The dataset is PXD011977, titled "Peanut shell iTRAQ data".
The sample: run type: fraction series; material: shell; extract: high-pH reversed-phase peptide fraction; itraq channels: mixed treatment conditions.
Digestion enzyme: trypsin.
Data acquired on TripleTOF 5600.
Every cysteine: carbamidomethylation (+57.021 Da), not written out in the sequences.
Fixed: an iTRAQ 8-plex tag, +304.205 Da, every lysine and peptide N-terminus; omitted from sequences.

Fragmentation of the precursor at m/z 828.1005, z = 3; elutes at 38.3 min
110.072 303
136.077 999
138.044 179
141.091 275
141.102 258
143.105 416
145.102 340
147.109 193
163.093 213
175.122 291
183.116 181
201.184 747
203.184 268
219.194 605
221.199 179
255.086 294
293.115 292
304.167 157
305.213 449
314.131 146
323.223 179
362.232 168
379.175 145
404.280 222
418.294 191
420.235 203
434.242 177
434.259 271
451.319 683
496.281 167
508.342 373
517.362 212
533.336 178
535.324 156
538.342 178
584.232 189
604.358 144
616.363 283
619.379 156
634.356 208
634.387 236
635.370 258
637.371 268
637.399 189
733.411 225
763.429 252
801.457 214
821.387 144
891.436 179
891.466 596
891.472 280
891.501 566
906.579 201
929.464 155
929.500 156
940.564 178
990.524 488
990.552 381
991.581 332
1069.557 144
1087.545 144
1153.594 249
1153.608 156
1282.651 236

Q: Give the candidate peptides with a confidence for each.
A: ETVQEVYELSAEYEGK [near certain, 99%]

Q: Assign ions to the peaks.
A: 451.319 (y1) | 508.342 (y2) | 637.371 (y3) | 929.500 (y5) | 1087.545 (y7) | 434.259 (b1) | 891.472 (b5) | 990.552 (b6) | 1153.608 (b7) | 1282.651 (b8) | 619.379 (y3-H2O) | 1069.557 (y7-H2O) | 616.363 (b3-H2O) | 136.077 (Y immonium) | 305.213 (tag ion)

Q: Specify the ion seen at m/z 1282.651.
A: What appears at m/z 1282.651 is b8, namely the first 8 residues (ETVQEVYE), charge 1+.

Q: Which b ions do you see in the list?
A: b1, b5, b6, b7 and b8.